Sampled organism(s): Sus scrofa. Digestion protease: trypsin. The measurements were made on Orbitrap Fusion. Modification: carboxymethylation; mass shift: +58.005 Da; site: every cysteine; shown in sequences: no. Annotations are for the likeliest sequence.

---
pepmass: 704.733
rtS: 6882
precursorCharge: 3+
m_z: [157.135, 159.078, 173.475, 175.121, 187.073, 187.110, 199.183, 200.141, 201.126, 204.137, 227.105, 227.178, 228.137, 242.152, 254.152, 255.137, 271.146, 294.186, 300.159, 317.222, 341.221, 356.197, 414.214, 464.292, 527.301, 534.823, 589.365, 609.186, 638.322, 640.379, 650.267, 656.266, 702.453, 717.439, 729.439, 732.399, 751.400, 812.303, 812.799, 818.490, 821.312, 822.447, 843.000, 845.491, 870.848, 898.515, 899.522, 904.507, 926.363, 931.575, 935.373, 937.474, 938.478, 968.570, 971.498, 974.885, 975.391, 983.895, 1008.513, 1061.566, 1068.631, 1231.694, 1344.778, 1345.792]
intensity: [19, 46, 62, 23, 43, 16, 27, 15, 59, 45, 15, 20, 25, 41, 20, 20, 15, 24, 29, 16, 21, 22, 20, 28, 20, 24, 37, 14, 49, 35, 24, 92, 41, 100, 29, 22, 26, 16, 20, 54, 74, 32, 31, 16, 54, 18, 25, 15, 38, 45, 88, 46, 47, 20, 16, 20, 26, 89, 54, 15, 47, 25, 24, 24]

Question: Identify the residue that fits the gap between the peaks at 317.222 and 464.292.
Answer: Subtraction gives 147.070, which matches the residue mass of phenylalanine (F) (147.068).

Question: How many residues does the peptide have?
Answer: Residue count: 19.

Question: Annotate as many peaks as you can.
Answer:
204.137,y_2 +GK
317.222,y_3 +I
464.292,y_4 +F
717.439,y_7 +PGV
818.490,y_8 +T
931.575,y_9 +L
1068.631,y_10 +H
534.823,y_10^2+
1231.694,y_11 +Y
1344.778,y_12 +L
729.439,y_13^2+ +I
843.000,y_15^2+ +NI
187.073,b_2 +N[Deamidated]A
300.159,b_3 +L
187.110,y_2-NH3
898.515,y_16-NH3^2+
638.322,b_6-NH3
751.400,b_7-NH3
159.078,a_2
254.152,PGV internal
341.221,NII internal
356.197,LQN internal
527.301,ILYH internal
1345.792,y_12 iso1

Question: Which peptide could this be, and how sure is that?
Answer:
  N[Deamidated]ALQNIILYHLTPGVFIGK (confidence 95%)

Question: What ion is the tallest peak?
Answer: That peak, m/z 717.439, is y_7: the last 7 residues (PGVFIGK), charge 1+.

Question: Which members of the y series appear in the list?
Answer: y2, y3, y4, y7, y8, y9, y10, y11, y12, y13 and y15.

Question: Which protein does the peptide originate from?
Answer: Periostin (POSTN, A0A8D1DPX1), residues 557 to 575 (not unique: other genes encoding it, 4).

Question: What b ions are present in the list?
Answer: b2 and b3.